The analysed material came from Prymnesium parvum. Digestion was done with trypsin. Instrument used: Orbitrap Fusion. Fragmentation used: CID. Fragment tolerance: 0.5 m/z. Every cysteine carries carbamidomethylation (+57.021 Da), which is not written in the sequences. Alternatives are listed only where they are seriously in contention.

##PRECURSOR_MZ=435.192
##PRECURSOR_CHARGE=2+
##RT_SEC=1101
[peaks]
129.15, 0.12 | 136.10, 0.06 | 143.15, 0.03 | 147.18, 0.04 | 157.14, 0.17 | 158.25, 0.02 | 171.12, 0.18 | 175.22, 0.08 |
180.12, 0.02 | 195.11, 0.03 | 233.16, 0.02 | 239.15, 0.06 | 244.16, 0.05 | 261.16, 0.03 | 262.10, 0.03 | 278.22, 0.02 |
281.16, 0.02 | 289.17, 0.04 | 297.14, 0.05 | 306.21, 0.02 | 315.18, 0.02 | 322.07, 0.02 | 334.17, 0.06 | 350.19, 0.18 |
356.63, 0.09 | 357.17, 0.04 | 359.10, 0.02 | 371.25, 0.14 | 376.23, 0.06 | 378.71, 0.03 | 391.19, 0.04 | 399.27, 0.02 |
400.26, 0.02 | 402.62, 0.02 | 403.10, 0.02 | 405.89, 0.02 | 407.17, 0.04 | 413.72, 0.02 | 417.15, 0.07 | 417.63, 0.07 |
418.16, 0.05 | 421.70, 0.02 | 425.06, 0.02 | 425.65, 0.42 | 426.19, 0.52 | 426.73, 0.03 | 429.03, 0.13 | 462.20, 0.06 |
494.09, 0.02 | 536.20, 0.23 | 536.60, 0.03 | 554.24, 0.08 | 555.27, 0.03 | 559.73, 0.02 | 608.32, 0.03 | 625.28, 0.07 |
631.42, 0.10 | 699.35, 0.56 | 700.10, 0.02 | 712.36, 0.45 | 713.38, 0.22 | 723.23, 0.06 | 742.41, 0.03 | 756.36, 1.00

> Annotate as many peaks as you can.
y1 (147.18) | y2 (262.10) | y3 (376.23) | y4 (536.20) | y5 (699.35) | y5++ (350.19) | y6 (756.36) | b2 (171.12) | b3 (334.17) | b5 (608.32) | b6 (723.23) | y1-H2O (129.15) | y2-H2O (244.16) | a2 (143.15) | a3 (306.21) | parent-H2O++ (426.19) | imm. Y (136.10)

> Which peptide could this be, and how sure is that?
IGYCNDK, confident, 99%